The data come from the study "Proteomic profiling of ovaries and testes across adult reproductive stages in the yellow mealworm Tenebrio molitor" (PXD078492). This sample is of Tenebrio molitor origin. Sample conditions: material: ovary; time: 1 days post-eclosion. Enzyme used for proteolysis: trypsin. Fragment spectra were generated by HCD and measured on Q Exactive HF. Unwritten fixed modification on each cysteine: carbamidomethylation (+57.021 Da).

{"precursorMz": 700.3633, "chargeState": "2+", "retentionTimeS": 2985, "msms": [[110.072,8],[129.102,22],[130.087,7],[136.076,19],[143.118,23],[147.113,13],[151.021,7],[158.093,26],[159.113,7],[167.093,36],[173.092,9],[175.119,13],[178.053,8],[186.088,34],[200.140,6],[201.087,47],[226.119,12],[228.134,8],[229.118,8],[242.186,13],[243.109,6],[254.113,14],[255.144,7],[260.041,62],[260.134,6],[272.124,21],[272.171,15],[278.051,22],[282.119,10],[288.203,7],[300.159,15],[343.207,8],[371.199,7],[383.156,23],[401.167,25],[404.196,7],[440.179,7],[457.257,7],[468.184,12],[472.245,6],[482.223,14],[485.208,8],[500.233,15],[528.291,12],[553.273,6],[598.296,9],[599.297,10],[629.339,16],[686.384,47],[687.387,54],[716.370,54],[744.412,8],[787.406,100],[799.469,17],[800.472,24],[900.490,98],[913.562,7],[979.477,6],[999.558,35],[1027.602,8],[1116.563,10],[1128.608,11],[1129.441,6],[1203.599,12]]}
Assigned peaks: 158.093 -> y1-NH3, 173.092 -> a2, 175.119 -> y1, 186.088 -> internal AN, 201.087 -> b2, 229.118 -> internal EV, 254.113 -> b3-H2O, 255.144 -> y2-NH3, 272.124 -> b3, 272.171 -> y2, 343.207 -> y3, 383.156 -> b4-H2O, 401.167 -> b4, 457.257 -> y4, 482.223 -> b5-H2O, 500.233 -> b5, 528.291 -> y5, 629.339 -> y6, 716.370 -> y7, 787.406 -> y8, 900.490 -> y9, 999.558 -> y10, 1128.608 -> y11
Suggested sequence: EAAEVIASTANAPR
Match probability: 99%
Modified residues: none | Formula: C58H98N18O22 | Theoretical neutral mass: 1398.7103 Da | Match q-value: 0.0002 | Precursor neutral mass: 1398.712 Da | Order not fixed by the main ion series: E1-A2